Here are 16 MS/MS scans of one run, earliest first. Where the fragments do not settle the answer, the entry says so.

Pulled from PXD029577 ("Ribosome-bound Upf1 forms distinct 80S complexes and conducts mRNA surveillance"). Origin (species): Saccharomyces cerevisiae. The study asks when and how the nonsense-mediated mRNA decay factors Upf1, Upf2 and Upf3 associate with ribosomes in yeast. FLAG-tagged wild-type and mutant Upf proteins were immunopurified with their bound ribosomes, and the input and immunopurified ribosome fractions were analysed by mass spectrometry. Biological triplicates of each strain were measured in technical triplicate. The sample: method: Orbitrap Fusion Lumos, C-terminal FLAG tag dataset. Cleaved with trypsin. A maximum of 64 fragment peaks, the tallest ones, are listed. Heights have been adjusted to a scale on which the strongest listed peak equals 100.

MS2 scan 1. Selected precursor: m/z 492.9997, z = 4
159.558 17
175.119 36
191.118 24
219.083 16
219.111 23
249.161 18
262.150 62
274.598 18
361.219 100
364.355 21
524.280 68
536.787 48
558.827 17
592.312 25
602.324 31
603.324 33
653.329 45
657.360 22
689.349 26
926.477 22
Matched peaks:
175.119 y1 +R
262.150 y2 +S
361.219 y3 +V
524.280 y4 +Y
653.329 y5 +E
219.111 b2 +FA
191.118 a2
Proposed sequence: FADKIDKGNQAQEYVSR
Chance of being right: 90%
Alternative assignments: n/a
Modifications: none
Theoretical neutral mass: 1967.9701 Da
Explained intensity: 53%
Bond coverage: 6 of 16
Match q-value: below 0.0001

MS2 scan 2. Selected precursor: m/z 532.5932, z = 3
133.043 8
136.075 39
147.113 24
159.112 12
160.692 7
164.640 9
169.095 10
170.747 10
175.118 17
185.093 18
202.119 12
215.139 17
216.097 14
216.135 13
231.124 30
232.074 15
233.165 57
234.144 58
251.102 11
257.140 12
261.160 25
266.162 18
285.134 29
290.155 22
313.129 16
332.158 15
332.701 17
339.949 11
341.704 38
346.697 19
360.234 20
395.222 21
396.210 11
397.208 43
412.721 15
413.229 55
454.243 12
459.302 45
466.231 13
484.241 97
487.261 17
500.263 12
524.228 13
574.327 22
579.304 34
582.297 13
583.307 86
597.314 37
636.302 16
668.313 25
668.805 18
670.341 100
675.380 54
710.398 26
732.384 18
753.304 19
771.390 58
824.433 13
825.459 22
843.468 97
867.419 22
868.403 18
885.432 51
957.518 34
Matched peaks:
175.118 y1 +R
360.234 y3 +GK
459.302 y4 +V
574.327 y5 +D
675.380 y6 +T
843.468 y8 +PA
957.518 y9 +N
668.313 y12^2 +AC[Carbamidomethyl]M[Oxidation]
261.160 b2 +IF
753.304 b6
825.459 y8-H2O
413.229 y8-H2O^2
233.165 a2
484.241 int(PATDV)
133.043 C(cam) immonium
Proposed sequence: IFAC[Carbamidomethyl]M[Oxidation]NPATDVGKR
Chance of being right: 99%
Alternative assignments: n/a
Modifications: carbamidomethylation on C4 and oxidation on M5
Theoretical neutral mass: 1594.7596 Da
Explained intensity: 34%
Bond coverage: 8 of 13
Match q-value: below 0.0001

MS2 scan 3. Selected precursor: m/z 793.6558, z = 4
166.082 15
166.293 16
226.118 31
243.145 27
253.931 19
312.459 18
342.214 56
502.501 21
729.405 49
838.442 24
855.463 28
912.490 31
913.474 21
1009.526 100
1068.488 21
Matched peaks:
855.463 y8
912.490 y9 +G
1009.526 y10 +P
243.145 b2 +NK
342.214 b3 +V
838.442 y8-NH3
226.118 b2-NH3
Proposed sequence: NKVPQISTNQSHPSAVSTANTPGPSPNEALK
Chance of being right: 60%
Alternative assignments: n/a

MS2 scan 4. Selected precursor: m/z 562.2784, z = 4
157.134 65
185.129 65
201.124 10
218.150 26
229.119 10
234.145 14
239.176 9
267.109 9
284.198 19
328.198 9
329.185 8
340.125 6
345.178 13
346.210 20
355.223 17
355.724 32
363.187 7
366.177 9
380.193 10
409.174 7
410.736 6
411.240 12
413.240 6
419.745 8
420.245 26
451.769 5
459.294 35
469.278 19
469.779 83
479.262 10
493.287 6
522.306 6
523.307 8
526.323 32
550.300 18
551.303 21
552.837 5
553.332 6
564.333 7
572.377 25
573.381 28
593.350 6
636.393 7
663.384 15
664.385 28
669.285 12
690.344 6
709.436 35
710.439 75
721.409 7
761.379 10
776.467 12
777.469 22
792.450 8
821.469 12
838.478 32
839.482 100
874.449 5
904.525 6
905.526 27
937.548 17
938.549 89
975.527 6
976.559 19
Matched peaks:
234.145 y2 +SK
363.187 y3 +E
229.119 b2 +DI
345.178 y3-H2O
201.124 a2
Proposed sequence: DIEESKTELPGVLDEDLESK
Chance of being right: 60%
Alternative assignments: n/a

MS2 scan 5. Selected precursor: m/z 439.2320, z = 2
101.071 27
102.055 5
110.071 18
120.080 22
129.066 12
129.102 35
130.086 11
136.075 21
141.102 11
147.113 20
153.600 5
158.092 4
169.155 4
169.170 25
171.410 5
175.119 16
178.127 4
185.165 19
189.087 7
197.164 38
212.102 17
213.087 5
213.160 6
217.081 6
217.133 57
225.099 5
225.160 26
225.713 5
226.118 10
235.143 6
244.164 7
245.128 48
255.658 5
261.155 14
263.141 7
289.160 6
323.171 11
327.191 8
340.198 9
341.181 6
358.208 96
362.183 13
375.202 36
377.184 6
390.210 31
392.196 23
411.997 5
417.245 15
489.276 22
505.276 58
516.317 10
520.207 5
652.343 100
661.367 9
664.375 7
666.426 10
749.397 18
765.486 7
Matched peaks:
147.113 y1 +K
261.155 y2 +N
358.208 y3 +P
505.276 y4 +F
652.343 y5 +F
749.397 y6 +P
375.202 y6^2
129.066 b2 +GA
226.118 b3 +P
129.102 y1-H2O
130.086 y1-NH3
340.198 y3-H2O
341.181 y3-NH3
101.071 a2
212.102 int(PN)
217.133 int(PF-CO)
245.128 int(PF)
392.196 int(PFF)
120.080 F immonium
Proposed sequence: GAPFFPNK
Chance of being right: 99%
Alternative assignments: n/a
Modifications: none
Theoretical neutral mass: 876.4494 Da
Explained intensity: 59%
Bond coverage: 6 of 7
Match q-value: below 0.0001

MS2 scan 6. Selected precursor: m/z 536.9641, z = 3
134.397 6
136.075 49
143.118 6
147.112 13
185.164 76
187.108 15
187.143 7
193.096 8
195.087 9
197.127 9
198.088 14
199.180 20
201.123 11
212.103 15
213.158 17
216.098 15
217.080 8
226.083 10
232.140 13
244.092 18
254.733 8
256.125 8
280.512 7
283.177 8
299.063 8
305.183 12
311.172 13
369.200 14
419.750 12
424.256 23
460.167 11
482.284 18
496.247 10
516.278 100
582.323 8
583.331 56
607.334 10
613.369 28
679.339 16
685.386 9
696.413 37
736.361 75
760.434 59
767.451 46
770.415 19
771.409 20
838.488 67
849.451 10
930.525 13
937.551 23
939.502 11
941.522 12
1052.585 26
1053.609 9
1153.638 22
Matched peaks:
232.140 y2 +GR
369.200 y3 +H
482.284 y4 +L
583.331 y5 +T
696.413 y6 +I
767.451 y7 +A
838.488 y8 +A
419.750 y8^2
937.551 y9 +V
1052.585 y10 +D
1153.638 y11 +T
213.158 b2 +LV
185.164 a2
460.167 int(NETD)
Proposed sequence: LVNETDVAAITLHGR
Chance of being right: 99%
Alternative assignments: n/a
Modifications: none
Theoretical neutral mass: 1607.8631 Da
Explained intensity: 37%
Bond coverage: 11 of 14
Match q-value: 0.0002

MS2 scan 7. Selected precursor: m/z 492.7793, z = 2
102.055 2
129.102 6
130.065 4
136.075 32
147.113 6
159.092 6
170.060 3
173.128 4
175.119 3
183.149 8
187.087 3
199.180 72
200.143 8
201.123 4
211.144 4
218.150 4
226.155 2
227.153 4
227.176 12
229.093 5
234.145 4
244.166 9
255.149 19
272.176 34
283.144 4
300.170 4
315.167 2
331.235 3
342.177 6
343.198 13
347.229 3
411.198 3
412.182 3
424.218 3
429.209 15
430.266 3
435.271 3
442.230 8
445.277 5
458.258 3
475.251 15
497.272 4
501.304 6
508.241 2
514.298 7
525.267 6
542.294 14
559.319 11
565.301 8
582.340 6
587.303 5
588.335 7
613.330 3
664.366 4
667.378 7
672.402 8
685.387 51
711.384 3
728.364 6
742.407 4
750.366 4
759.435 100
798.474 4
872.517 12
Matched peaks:
147.113 y1 +K
244.166 y2 +P
475.251 y5 +SGS
588.335 y6 +L
685.387 y7 +P
343.198 y7^2
798.474 y8 +L
300.170 b2 +WL
129.102 y1-H2O
226.155 y2-H2O
667.378 y7-H2O
272.176 a2
442.230 int(PLSGS)
159.092 W immonium
Proposed sequence: WLPLSGSPK
Chance of being right: 99%
Alternative assignments: n/a
Modifications: none
Theoretical neutral mass: 983.5440 Da
Explained intensity: 27%
Bond coverage: 6 of 8
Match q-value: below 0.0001
Probably co-isolated: LISLNNIAK [z=2] - y2 218.150, b2 227.176, y3 331.235, y4 445.277, y5 559.319, y6 672.402, y7 759.435, y8 872.517

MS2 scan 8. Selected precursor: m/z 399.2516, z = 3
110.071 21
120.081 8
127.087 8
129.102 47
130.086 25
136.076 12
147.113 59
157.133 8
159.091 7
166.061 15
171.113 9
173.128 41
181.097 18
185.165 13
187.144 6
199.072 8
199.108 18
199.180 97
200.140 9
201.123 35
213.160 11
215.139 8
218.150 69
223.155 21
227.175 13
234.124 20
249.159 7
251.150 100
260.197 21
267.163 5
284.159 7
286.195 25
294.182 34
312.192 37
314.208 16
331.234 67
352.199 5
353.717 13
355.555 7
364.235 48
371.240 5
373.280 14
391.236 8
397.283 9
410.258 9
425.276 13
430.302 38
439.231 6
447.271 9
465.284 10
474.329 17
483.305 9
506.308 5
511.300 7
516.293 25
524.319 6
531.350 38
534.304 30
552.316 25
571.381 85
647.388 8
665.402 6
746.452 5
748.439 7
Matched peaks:
147.113 y1 +K
218.150 y2 +A
331.234 y3 +L
430.302 y4 +V
531.350 y5 +T
251.150 b2 +LH
364.235 b3 +I
465.284 b4 +T
552.316 b5 +S
665.402 b6 +L
129.102 y1-H2O
130.086 y1-NH3
200.140 y2-H2O
201.123 y2-NH3
314.208 y3-NH3
447.271 b4-H2O
534.304 b5-H2O
647.388 b6-H2O
748.439 b7-H2O
223.155 a2
524.319 a5
185.165 int(VL-CO)
187.144 int(IT-CO)
213.160 int(VL)
215.139 int(IT)
352.199 int(HIT)
439.231 int(HITS)
110.071 H immonium
Proposed sequence: LHITSLTVLAK
Chance of being right: 99%
Alternative assignments: n/a
Modifications: none
Theoretical neutral mass: 1194.7336 Da
Explained intensity: 54%
Bond coverage: 9 of 10
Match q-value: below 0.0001

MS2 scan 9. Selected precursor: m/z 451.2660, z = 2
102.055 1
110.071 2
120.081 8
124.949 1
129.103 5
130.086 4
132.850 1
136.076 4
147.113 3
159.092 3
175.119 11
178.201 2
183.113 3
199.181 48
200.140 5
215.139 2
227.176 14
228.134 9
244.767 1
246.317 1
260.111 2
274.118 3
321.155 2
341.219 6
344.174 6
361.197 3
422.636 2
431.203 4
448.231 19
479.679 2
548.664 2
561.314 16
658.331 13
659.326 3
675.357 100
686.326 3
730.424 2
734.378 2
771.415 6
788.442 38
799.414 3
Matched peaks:
175.119 y1 +R
361.197 y2 +W
448.231 y3 +S
561.314 y4 +L
675.357 y5 +N
788.442 y6 +L
227.176 b2 +IL
341.219 b3 +N
344.174 y2-NH3
431.203 y3-NH3
658.331 y5-NH3
771.415 y6-NH3
199.181 a2
200.140 int(LN-CO)
228.134 int(LN)
274.118 int(SW)
159.092 W immonium
Proposed sequence: ILNLSWR
Chance of being right: 99%
Alternative assignments: n/a
Modifications: none
Theoretical neutral mass: 900.5181 Da
Explained intensity: 83%
Bond coverage: 6 of 6
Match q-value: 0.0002

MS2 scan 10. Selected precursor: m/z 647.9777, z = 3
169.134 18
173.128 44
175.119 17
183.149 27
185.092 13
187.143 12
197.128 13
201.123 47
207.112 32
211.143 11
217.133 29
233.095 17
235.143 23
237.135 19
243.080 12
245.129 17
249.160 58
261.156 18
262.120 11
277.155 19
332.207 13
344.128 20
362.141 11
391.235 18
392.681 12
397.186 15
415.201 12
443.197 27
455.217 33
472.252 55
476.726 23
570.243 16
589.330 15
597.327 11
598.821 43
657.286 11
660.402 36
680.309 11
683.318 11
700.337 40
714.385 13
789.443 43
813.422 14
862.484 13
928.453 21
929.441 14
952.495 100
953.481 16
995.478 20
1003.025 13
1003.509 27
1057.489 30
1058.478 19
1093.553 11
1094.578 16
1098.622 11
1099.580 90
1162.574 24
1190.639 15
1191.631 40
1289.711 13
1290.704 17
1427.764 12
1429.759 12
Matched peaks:
261.156 y2 +NK
472.252 y4 +PN
700.337 y6 +NN
813.422 y7 +I
928.453 y8 +D
1057.489 y9 +E
362.141 b3 +EMT
683.318 y6-NH3
243.080 b2-H2O
344.128 b3-H2O
443.197 b4-H2O
657.286 b6-H2O
233.095 a2
455.217 int(DPLE)
Proposed sequence: EMTVVDPLEDINNPNNK
Chance of being right: 90%
Alternative assignments: n/a
Modifications: none
Theoretical neutral mass: 1940.9150 Da
Explained intensity: 21%
Bond coverage: 7 of 16
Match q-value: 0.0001

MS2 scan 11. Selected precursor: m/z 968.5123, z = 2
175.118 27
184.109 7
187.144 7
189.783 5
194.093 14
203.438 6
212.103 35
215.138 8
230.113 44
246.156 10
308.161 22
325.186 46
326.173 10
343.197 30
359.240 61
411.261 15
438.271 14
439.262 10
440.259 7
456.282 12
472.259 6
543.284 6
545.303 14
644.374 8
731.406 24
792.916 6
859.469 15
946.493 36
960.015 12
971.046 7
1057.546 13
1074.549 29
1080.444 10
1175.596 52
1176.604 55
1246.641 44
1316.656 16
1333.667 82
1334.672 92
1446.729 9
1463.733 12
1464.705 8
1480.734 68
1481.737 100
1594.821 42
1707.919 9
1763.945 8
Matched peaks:
175.118 y1 +R
246.156 y2 +A
359.240 y3 +L
545.303 y5 +AD
644.374 y6 +V
731.406 y7 +S
859.469 y8 +Q
946.493 y9 +S
1074.549 y10 +Q
1175.596 y11 +T
1246.641 y12 +A
1333.667 y13 +S
1480.734 y14 +F
230.113 b2 +QT
343.197 b3 +L
456.282 b4 +L
1316.656 y13-NH3
1463.733 y14-NH3
212.103 b2-H2O
325.186 b3-H2O
326.173 b3-NH3
438.271 b4-H2O
439.262 b4-NH3
187.144 int(TL-CO)
215.138 int(TL)
1176.604 y11 isotope
1334.672 y13 isotope
1481.737 y14 isotope
Proposed sequence: QTLLFSATQSQSVADLAR
Chance of being right: 99%
Alternative assignments: n/a
Modifications: none
Theoretical neutral mass: 1935.0062 Da
Explained intensity: 82%
Bond coverage: 15 of 17
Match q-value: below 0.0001

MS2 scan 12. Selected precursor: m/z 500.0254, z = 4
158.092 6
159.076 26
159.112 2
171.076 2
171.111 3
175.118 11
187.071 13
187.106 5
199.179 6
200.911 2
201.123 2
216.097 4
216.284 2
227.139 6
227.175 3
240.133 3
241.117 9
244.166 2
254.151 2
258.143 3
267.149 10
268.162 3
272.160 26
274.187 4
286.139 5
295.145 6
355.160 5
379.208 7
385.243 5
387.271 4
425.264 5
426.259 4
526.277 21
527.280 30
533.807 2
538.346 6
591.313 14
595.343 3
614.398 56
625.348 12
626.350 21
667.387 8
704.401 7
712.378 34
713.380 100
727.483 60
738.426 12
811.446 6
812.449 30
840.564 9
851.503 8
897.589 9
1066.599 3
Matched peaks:
175.118 y1 +R
425.264 y3 +HL
538.346 y4 +L
667.387 y5 +E
738.426 y6 +A
851.503 y7 +L
426.259 y7^2
1066.599 y9 +SQ
533.807 y9^2
712.378 y12^2 +EEV
158.092 a2
Proposed sequence: NAFLKEEVSQLAELHLR
Chance of being right: 99%
Alternative assignments: n/a
Modifications: none
Theoretical neutral mass: 1996.0742 Da
Explained intensity: 16%
Bond coverage: 8 of 16
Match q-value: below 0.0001
Probably co-isolated: TGLLLNLVR [z=2] - b2 159.076, b3 272.160, y2 274.187, b4 385.243, y3 387.271, y5 614.398, y6 727.483, y7 840.564, y8 897.589

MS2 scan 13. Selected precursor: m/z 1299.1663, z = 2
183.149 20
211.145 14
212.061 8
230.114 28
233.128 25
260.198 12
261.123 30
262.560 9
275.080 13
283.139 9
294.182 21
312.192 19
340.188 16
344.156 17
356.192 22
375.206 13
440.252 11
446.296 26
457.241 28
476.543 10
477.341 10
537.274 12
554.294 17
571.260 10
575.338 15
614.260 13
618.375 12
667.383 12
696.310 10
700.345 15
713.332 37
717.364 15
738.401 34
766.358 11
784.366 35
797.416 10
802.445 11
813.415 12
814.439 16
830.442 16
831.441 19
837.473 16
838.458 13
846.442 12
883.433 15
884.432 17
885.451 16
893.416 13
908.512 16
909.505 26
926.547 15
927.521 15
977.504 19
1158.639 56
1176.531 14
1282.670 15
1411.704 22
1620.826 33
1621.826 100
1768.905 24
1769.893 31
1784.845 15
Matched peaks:
260.198 y2 +LK
446.296 y4 +SV
575.338 y5 +E
738.401 y6 +Y
837.473 y7 +V
908.512 y8 +A
1620.826 y14
261.123 b2 +YP
717.364 b6
830.442 b7 +L
977.504 b8 +F
356.192 b3-H2O
457.241 b4-H2O
813.415 b7-NH3
233.128 a2
802.445 a7
294.182 int(PIT-H2O)
312.192 int(PIT)
340.188 int(PLE)
344.156 int(TQN)
440.252 int(PITQ)
554.294 int(PITQN)
614.260 int(PLEC[Carbamidomethyl]N)
713.332 int(PLEC[Carbamidomethyl]NV)
Proposed sequence: YPITQNLFPLEC[Carbamidomethyl]NVAVYESVLK
Chance of being right: 90%
Alternative assignments: n/a
Modifications: carbamidomethylation on C12
Theoretical neutral mass: 2596.3247 Da
Explained intensity: 40%
Bond coverage: 10 of 21
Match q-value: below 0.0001

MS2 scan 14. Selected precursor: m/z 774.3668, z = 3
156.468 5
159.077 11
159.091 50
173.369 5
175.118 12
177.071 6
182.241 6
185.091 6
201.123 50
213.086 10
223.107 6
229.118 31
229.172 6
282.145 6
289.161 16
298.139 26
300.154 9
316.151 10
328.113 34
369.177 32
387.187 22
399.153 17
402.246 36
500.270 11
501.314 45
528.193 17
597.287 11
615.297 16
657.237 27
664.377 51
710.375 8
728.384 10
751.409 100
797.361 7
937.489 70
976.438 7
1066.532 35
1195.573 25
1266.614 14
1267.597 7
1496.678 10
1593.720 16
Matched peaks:
175.118 y1 +R
289.161 y2 +N
402.246 y3 +L
501.314 y4 +V
664.377 y5 +Y
751.409 y6 +S
937.489 y7 +W
1066.532 y8 +E
1195.573 y9 +E
1266.614 y10 +A
1496.678 y12 +DD
1593.720 y13 +P
797.361 y13^2
229.118 b2 +DL
316.151 b3 +S
387.187 b4 +A
500.270 b5 +L
615.297 b6 +D
728.384 b7 +L
298.139 b3-H2O
369.177 b4-H2O
597.287 b6-H2O
710.375 b7-H2O
201.123 a2
159.077 int(SA)
185.091 int(PD-CO)
213.086 int(PD)
300.154 int(ALD)
328.113 int(PDD)
399.153 int(PDDA)
528.193 int(PDDAE)
657.237 int(PDDAEE)
159.091 W immonium
Proposed sequence: DLSALDLPDDAEEWSYVLNR
Chance of being right: 99%
Alternative assignments: n/a
Modifications: none
Theoretical neutral mass: 2320.0859 Da
Explained intensity: 94%
Bond coverage: 17 of 19
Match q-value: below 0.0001

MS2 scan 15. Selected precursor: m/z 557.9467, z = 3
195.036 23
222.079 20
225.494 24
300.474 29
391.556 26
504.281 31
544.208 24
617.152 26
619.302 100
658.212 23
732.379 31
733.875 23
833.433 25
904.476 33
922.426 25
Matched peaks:
504.281 y4
619.302 y5 +D
732.379 y6 +I
833.433 y7 +T
904.476 y8 +A
922.426 b9-H2O
Proposed sequence: SSFTTMLATIDESLR
Chance of being right: 90%
Alternative assignments: n/a
Modifications: none
Theoretical neutral mass: 1670.8185 Da
Explained intensity: 53%
Bond coverage: 5 of 14
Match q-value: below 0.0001

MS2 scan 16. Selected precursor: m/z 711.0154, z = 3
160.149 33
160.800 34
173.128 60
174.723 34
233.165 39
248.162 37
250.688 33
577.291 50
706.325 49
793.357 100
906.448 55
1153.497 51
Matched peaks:
248.162 y2 +TK
577.291 y5 +DDV
706.325 y6 +E
793.357 y7 +S
906.448 y8 +L
1153.497 y10 +SC[Carbamidomethyl]
Proposed sequence: VDYLNLFISC[Carbamidomethyl]LSEDDVTK
Chance of being right: 90%
Alternative assignments: n/a
Modifications: carbamidomethylation on C10
Theoretical neutral mass: 2130.0191 Da
Explained intensity: 59%
Bond coverage: 6 of 17
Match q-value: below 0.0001